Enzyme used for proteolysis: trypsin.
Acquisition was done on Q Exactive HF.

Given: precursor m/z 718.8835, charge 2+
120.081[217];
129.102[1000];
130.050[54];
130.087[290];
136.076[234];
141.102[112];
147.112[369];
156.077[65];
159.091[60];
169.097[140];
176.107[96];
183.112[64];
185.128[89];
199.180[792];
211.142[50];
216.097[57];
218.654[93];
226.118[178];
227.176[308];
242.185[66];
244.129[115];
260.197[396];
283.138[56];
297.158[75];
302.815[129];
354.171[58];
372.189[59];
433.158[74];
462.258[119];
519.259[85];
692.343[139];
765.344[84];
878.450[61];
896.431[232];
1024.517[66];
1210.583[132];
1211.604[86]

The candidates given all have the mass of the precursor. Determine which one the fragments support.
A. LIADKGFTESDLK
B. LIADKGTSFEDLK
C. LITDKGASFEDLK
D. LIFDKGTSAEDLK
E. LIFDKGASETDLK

A = LIADKGFTESDLK.

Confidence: 0.99
Peak identities:
  120.081 imm. F
  129.102 y1-H2O
  130.087 y1-NH3
  147.112 y1
  185.128 internal IA
  199.180 a2
  227.176 b2
  242.185 y2-H2O
  244.129 internal DK
  260.197 y2
  372.189 internal ADKG
  433.158 internal TESD
  462.258 y4
  692.343 y6
  896.431 y8
  1024.517 y9
  1210.583 y11